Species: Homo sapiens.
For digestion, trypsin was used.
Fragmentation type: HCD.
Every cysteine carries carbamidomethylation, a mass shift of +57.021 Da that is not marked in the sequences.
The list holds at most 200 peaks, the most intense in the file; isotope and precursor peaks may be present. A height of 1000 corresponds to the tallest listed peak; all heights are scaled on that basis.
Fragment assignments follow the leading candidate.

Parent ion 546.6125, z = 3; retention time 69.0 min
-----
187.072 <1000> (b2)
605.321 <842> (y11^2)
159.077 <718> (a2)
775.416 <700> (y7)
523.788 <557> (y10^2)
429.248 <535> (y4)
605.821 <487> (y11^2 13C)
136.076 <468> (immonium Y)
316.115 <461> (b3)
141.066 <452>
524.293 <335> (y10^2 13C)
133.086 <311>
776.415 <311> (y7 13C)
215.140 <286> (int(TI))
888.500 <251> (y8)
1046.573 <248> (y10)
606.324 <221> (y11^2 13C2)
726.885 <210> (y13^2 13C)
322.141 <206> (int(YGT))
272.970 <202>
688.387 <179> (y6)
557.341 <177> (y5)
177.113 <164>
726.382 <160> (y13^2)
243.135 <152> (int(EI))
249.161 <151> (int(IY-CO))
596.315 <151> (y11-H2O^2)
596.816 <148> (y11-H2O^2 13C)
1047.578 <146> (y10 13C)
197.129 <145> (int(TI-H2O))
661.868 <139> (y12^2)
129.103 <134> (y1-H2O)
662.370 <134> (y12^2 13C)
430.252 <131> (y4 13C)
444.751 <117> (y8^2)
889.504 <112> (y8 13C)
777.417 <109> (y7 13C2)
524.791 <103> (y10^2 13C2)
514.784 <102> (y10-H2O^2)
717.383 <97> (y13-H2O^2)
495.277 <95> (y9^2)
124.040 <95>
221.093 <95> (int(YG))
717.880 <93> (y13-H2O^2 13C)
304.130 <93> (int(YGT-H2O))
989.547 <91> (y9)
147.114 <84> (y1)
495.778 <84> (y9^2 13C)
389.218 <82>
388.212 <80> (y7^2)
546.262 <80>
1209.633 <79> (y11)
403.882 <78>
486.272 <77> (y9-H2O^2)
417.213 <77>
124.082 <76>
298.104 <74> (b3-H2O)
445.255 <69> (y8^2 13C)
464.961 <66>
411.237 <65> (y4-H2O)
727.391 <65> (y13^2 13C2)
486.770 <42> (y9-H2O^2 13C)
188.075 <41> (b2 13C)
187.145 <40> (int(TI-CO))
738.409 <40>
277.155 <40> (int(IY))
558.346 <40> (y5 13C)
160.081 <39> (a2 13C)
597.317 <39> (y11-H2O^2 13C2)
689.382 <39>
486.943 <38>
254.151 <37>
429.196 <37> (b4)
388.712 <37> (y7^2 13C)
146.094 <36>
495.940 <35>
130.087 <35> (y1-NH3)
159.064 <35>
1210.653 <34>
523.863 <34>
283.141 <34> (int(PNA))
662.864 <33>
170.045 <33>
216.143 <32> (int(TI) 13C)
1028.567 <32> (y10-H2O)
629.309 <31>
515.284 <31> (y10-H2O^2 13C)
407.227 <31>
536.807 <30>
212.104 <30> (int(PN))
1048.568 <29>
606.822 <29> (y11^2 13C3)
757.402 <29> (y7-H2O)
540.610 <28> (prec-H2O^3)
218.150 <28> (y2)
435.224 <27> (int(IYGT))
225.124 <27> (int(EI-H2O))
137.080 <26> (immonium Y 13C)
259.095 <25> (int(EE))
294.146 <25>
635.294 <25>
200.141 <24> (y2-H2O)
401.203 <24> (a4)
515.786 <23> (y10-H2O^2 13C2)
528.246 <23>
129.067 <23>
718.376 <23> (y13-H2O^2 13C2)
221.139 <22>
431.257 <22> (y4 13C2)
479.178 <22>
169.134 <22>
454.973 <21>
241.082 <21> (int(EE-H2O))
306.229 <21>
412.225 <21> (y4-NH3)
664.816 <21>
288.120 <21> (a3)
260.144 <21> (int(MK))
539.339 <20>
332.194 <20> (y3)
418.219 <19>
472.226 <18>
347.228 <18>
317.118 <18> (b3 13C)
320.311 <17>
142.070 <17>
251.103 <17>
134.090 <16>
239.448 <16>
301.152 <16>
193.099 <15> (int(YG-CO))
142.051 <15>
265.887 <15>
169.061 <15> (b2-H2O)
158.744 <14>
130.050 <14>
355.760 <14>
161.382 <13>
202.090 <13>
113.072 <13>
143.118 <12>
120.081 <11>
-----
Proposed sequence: GEEIYGTISMKPNAK
Probability: 99%
Explained intensity: 82%; Bonds covered: 13 of 14; From protein: Protein arginine N-methyltransferase 8 (PRMT8, Q9NR22); Taxon: Homo sapiens; Neutral mass: 1636.816 Da; Stretches of unproven order: G1-E2